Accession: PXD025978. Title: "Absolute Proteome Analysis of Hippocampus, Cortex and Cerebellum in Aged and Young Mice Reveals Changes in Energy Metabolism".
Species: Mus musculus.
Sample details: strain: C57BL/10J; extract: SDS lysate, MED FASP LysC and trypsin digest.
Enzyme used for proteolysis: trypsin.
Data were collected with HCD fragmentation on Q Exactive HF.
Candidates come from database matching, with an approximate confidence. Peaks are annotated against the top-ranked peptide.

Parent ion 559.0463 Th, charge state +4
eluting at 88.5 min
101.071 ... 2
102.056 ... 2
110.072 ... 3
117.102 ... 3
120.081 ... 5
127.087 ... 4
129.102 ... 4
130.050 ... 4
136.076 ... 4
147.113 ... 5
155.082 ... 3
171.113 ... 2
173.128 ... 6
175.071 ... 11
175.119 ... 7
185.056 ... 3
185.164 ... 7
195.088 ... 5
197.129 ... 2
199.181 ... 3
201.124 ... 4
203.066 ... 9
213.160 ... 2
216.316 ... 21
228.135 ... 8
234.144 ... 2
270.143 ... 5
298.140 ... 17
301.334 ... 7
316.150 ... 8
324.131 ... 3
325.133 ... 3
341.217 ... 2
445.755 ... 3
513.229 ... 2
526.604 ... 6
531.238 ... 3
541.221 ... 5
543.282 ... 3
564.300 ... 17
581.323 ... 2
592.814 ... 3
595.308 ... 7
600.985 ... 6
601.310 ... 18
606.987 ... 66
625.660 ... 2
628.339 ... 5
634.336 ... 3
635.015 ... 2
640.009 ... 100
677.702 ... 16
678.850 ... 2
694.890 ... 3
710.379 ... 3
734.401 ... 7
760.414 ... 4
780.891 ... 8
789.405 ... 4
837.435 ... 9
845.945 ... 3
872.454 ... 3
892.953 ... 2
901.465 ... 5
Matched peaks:
* 101.071 = Imm-Q
* 102.056 = Imm-E
* 120.081 = Imm-F
* 173.128 = SI-CO internal
* 175.071 = a2
* 175.119 = y1
* 185.056 = b2-H2O
* 185.164 = IV-CO internal
* 201.124 = SI internal
* 203.066 = b2
* 213.160 = IV internal
* 228.135 = VQ internal
* 298.140 = b3-H2O
* 316.150 = b3
* 341.217 = IVQ internal
* 445.755 = y7^2+
* 526.604 = y13^3+
* 543.282 = b5
* 564.300 = y14^3+
* 606.987 = y15^3+
* 628.339 = y10-NH3^2+
* 640.009 = y16^3+
* 677.702 = y17^3+
* 734.401 = y6
* 780.891 = y13-NH3^2+
* 789.405 = y13^2+
* 837.435 = y14-NH3^2+
* 845.945 = y14^2+
* 901.465 = y15-NH3^2+
Sequence: DSIVQLCTTRPERPMAFLR
Probability: 90%
Theoretical neutral mass: 2232.1507 Da
Precursor error: +2.4 ppm
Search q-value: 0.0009
Taxon: Mus musculus
Observed mass: 2232.156 Da
Order not fixed by the main ion series: D1-S2, C7-E12, P14-L18